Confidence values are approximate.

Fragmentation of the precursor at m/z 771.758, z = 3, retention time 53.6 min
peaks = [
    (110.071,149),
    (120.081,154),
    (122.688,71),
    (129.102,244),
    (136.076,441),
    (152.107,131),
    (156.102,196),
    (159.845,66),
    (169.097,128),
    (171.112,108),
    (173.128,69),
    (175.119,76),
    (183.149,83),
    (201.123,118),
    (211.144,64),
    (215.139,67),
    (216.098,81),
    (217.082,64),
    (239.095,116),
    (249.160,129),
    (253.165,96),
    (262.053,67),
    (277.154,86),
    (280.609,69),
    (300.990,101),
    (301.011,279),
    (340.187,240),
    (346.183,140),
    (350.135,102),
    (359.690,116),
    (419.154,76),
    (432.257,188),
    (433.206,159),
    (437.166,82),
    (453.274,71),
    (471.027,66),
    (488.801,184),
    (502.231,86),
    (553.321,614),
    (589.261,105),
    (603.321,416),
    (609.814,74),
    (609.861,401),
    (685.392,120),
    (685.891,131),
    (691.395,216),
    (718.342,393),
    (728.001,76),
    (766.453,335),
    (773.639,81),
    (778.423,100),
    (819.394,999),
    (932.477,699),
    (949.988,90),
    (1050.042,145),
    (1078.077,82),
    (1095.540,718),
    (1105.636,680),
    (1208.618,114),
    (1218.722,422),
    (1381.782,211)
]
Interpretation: LRPTVQAPLEIYITDGK[Lactyl]GNR
Probability correct: 90%
Elemental formula: C102H169N29O32; Theoretical neutral mass: 2312.2488 Da; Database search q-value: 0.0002
Fragment ions:
immonium Y: 136.076
internal-AP: 169.097
internal-TV-CO: 173.128
y1: 175.119
internal-PL-CO: 183.149
internal-TV: 201.123
internal-PL: 211.144
internal-IT: 215.139
internal-TD: 217.082
internal-IY-CO: 249.160
b2-NH3: 253.165
internal-IY: 277.154
internal-PLE: 340.187
y3: 346.183
b8^2: 432.257
b9^2: 488.801
b10^2: 553.321
y5: 603.321
b11^2: 609.861
b12^2: 691.395
y6: 718.342
b7: 766.453
y7: 819.394
y8: 932.477
y9: 1095.540
b10: 1105.636
y10: 1208.618
b11: 1218.722
b12: 1381.782

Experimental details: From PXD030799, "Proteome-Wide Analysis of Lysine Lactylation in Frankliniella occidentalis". Sample species: Frankliniella sp. BIOUG14947-G11. Whole thrips ground in liquid nitrogen, urea lysis, TCA precipitation, trypsin digestion, anti-L-lactyllysine antibody immunoaffinity enrichment; nanoLC reversed-phase C18, 60 min gradient, Orbitrap data-dependent MS/MS (HCD). Experimental condition: material: whole insect; extract: anti-lactyllysine immunoaffinity enrichment. The proteins had been digested by trypsin. MS instrument: Q Exactive HF | fragmentation: HCD.